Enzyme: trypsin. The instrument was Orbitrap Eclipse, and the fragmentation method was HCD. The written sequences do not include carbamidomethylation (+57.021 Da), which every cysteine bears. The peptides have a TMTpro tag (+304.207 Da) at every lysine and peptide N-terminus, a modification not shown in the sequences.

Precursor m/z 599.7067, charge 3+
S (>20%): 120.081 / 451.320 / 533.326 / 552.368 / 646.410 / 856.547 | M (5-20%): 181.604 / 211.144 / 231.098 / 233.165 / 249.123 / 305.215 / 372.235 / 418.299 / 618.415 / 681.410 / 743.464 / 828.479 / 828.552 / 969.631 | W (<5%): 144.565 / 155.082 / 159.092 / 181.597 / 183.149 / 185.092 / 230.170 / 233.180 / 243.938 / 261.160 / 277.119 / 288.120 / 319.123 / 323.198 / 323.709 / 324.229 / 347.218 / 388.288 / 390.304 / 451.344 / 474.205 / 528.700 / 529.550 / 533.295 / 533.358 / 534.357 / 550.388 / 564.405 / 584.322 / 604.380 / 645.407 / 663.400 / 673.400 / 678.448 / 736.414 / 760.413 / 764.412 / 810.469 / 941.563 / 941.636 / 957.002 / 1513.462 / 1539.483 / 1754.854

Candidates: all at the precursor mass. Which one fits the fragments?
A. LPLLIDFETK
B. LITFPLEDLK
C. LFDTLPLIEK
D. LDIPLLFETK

D. Matches (b and y ions) = 6 for A, 3 for B, 2 for C and 11 for D.

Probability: 99%
Fragment matches: y1+ at 451.320 | y2+ at 552.368 | y3+ at 681.410 | y4+ at 828.479 | y5+ at 941.563 | b1+ at 418.299 | b2+ at 533.326 | b3+ at 646.410 | b4+ at 743.464 | b5+ at 856.547 | b6+ at 969.631 | y2-H2O+ at 534.357 | y3-H2O+ at 663.400 | y4-H2O+ at 810.469 | a1+ at 390.304 | a3+ at 618.415 | a5+ at 828.552 | a6+ at 941.636 | internal IP-CO at 183.149 | internal IP at 211.144 | internal ET at 231.098 | internal LF-CO at 233.165 | internal FE-CO at 249.123 | internal LF at 261.160 | internal FE at 277.119 | internal IPL at 324.229 | imm F at 120.081 | tag ion at 305.215